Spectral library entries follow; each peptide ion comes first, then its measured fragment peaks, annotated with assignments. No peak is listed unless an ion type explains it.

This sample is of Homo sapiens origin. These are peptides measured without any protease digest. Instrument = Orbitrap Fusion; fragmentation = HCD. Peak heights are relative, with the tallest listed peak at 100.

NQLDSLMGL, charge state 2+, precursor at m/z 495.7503
86.096	100	Imm-L/I
87.055	7	a1
104.053	39	Imm-M
132.102	71	y1
171.113	7	y2-H2O
173.128	6	int SL-CO
189.069	8	int MG
189.123	99	y2
201.123	7	int SL
226.082	10	b2-NH3
243.109	25	b2
298.140	5	int LDS-H2O
316.151	5	int LDS
320.164	20	y3
339.167	5	b3-NH3
356.193	10	b3
454.194	4	b4-NH3
471.220	9	b4
486.745	4	precursor-H2O++
540.242	5	b5-H2O
558.252	8	b5
643.341	4	a6
653.326	14	b6-H2O
671.336	24	b6
784.367	7	b7-H2O
785.352	13	b7-NH3
802.377	36	b7
841.388	4	b8-H2O
842.374	7	b8-NH3
859.398	18	b8
Estimated confidence: 98%

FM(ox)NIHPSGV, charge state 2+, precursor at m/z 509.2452
86.096	80	Imm-L/I
110.071	69	Imm-H
118.086	43	y1
120.080	100	Imm-F
157.097	7	y2-H2O
231.112	7	b2-CH4SO
262.139	8	y3
295.111	11	b2
359.192	28	y4
365.193	16	int NIH
409.155	6	b3
478.241	8	y5-H2O
496.251	11	y5
522.239	6	b4
659.297	14	b5
723.379	23	y7
870.412	9	y8
Estimated confidence: 99%